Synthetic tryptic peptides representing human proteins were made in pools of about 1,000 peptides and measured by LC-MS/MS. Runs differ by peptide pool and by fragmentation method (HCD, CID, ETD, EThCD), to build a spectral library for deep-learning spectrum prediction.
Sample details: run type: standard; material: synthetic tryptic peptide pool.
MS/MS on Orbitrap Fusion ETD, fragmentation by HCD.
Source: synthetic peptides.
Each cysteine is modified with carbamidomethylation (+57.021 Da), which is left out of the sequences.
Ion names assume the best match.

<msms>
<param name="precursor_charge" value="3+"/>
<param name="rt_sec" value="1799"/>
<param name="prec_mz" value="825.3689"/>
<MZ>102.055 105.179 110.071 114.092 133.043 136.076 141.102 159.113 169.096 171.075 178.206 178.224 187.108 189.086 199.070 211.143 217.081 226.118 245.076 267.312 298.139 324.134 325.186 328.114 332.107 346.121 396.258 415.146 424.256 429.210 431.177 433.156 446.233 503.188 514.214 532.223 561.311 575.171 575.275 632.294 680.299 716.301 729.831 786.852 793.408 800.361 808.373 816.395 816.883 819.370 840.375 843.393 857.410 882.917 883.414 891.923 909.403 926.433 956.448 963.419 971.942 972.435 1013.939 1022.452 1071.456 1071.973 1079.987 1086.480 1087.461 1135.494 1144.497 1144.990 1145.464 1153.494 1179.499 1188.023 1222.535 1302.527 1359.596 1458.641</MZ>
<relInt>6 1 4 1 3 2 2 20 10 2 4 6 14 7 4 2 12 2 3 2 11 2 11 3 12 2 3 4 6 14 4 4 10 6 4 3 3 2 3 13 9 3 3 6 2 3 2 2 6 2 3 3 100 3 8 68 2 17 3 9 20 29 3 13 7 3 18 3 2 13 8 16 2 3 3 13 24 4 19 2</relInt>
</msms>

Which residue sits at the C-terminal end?
Aspartate, i.e. D.

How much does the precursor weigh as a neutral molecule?
In daltons, 2473.085, from (m/z − 1.00728) × 3.

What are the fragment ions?
y4 (446.233), y5 (575.275), y6 (632.294), y8 (857.410), y8++ (429.210), y9 (972.435), y10 (1135.494), y11 (1222.535), y12 (1359.596), y12++ (680.299), y13 (1458.641), y13++ (729.831), y14++ (786.852), y15++ (843.393), y16++ (891.923), y17++ (971.942), y18++ (1022.452), y19++ (1079.987), y20++ (1144.497), y21++ (1188.023), b2 (187.108), b4 (431.177), b5 (532.223), y8-NH3 (840.375), y16-H2O++ (882.917), y16-NH3++ (883.414), y17-NH3++ (963.419), y18-NH3++ (1013.939), y19-NH3++ (1071.456), y21-NH3++ (1179.499), b2-H2O (169.096), b3-H2O (298.139), b5-H2O (514.214), a2 (159.113), precursor-H2O+++ (819.370), int. SE-CO (189.086), int. SE-H2O (199.070), int. PL (211.143), int. SE (217.081), int. PQ (226.118), int. ED (245.076), int. PLN (325.186), int. EDT-H2O (328.114), int. SED (332.107), int. EDT (346.121), int. PLNV (424.256), int. SEDT (433.156), int. HSYD (503.188), int. PLNVH (561.311), imm E (102.055), imm H (110.071), imm C(cam) (133.043), imm Y (136.076), y19-NH3++ isotope (1071.973), y20++ isotope (1144.990)

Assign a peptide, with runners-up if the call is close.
{"VSEDTCPLNVHSYDPQGEGRVD": "secure, 99%"}

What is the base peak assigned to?
Ion: y8. m/z: 857.410. Corresponds to the last 8 residues (PQGEGRVD), charge 1+.

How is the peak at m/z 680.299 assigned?
The peak at m/z 680.299 is y12++: the last 12 residues (HSYDPQGEGRVD), charge 2+.